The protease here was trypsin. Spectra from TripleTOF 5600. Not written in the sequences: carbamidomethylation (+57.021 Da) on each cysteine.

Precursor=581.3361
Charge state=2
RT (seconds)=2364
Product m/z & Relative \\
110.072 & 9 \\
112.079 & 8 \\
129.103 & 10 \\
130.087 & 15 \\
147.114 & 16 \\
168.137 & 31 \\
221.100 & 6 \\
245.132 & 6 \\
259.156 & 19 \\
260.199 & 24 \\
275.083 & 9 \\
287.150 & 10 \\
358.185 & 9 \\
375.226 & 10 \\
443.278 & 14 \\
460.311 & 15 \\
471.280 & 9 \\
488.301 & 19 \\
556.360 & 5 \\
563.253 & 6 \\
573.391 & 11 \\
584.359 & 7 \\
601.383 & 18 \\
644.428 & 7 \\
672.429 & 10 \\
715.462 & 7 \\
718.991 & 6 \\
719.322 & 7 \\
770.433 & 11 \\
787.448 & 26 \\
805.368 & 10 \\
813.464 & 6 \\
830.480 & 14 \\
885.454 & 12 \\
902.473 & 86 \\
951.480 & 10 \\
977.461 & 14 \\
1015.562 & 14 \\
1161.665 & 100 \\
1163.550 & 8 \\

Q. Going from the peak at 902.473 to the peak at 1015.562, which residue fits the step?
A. A difference of 113.089 is observed; it matches leucine or isoleucine (L/I), residue mass 113.084.

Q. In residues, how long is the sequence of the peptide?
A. It contains 10 residues.

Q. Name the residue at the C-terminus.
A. Lysine, written K.

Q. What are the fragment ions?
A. 147.114 -> y1 +K, 260.199 -> y2 +L, 375.226 -> y3 +D, 488.301 -> b4, 601.383 -> b5 +L, 672.429 -> b6 +A, 787.448 -> b7 +D, 902.473 -> b8 +D, 1015.562 -> b9 +L, 129.103 -> y1-H2O, 130.087 -> y1-NH3, 287.150 -> b2-NH3, 358.185 -> b3-NH3, 471.280 -> b4-NH3, 584.359 -> b5-NH3, 770.433 -> b7-NH3, 885.454 -> b8-NH3, 573.391 -> a5, 644.428 -> a6, 1161.665 -> p

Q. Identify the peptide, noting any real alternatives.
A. RFALLADDLK, 0.98

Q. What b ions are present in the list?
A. b4, b5, b6, b7, b8 and b9.